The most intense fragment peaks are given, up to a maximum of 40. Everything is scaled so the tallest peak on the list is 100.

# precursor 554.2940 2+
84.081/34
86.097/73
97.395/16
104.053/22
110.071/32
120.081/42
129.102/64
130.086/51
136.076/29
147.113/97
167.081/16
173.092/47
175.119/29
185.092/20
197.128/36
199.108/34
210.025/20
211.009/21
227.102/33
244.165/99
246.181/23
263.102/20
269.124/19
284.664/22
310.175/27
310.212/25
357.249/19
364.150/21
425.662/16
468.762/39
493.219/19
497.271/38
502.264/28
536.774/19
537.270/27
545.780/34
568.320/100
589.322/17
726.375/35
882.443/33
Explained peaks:
147.113: y1 +K
246.181: y2 +V
589.322: y5 +EDV
726.375: y6 +H
468.762: y8^2 +PL
497.271: y9^2 +G
269.124: b3 +NGP
129.102: y1-H2O
130.086: y1-NH3
545.780: precursor-NH3^2
84.081: Imm-K-NH3
86.097: Imm-L/I
110.071: Imm-H
Call: NGPLHEDVVK
Chance of being right: 99%
Mods: none; Molecular formula: C48H78N14O16; Theoretical neutral mass: 1106.5720 Da; Precursor error: +1.3 ppm; Residues whose order the peaks leave open: E6-V8

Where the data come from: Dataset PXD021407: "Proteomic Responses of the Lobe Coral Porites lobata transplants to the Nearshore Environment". Biological source: Porites lobata. Coral host S9 fraction in 6 M urea, centrifuged to remove zooxanthellae; reduced, alkylated, trypsin-digested; nanoLC C18 (5-35% acetonitrile, 90 min) on Q Exactive, top-20 DDA, triplicate injections, QC every 5th injection. The sample: material: coral fragment; extract: host S9 post-mitochondrial protein fraction, tryptic digest. Protease: trypsin. MS2 spectra: HCD, acquired on Q Exactive.